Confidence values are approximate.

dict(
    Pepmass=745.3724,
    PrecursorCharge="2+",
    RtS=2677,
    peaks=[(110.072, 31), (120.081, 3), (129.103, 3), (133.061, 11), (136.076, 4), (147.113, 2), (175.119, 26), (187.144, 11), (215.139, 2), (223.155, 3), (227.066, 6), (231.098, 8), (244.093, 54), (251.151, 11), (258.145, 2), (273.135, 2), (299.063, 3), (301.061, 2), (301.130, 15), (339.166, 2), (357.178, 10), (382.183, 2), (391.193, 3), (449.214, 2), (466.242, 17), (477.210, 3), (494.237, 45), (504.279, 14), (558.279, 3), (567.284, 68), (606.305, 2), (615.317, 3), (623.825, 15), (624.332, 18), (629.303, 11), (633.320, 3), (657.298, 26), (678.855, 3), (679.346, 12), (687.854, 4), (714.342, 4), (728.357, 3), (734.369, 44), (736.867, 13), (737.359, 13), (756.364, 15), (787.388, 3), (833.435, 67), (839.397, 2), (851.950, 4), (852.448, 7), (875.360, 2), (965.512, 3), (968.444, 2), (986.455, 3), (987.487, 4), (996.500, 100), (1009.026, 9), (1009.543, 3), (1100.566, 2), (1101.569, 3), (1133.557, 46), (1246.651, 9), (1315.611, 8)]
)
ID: DQLHYVTELTDR [99%]
Mods: none; Elemental formula: C64H100N18O23; Explained intensity: 87%; Protein: Guanylate-binding protein 2 (GBP2, P32456); Protein positions: 140-151; Species: Homo sapiens
Fragment assignments: 110.072 -> Imm-H | 136.076 -> Imm-Y | 175.119 -> y1 | 187.144 -> int. LT-CO | 215.139 -> int. LT | 223.155 -> int. LH-CO | 227.066 -> b2-NH3 | 231.098 -> int. TE | 244.093 -> b2 | 251.151 -> int. LH | 273.135 -> int. HY-CO | 301.130 -> int. HY | 339.166 -> b3-H2O | 357.178 -> b3 | 391.193 -> y3 | 466.242 -> a4 | 477.210 -> b4-NH3 | 494.237 -> b4 | 504.279 -> y4 | 558.279 -> y9-H2O^2+ | 567.284 -> y9^2+ | 623.825 -> y10^2+ | 624.332 -> y10^2+ iso1 | 629.303 -> a5 | 633.320 -> y5 | 657.298 -> b5 | 678.855 -> y11-H2O^2+ | 679.346 -> y11-NH3^2+ | 687.854 -> y11^2+ | 734.369 -> y6 | 756.364 -> b6 | 833.435 -> y7 | 839.397 -> b7-H2O | 968.444 -> b8-H2O | 986.455 -> b8 | 996.500 -> y8 | 1133.557 -> y9 | 1246.651 -> y10 | 1315.611 -> b11

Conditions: The sample was taken from Homo sapiens. Ions fragmented via HCD.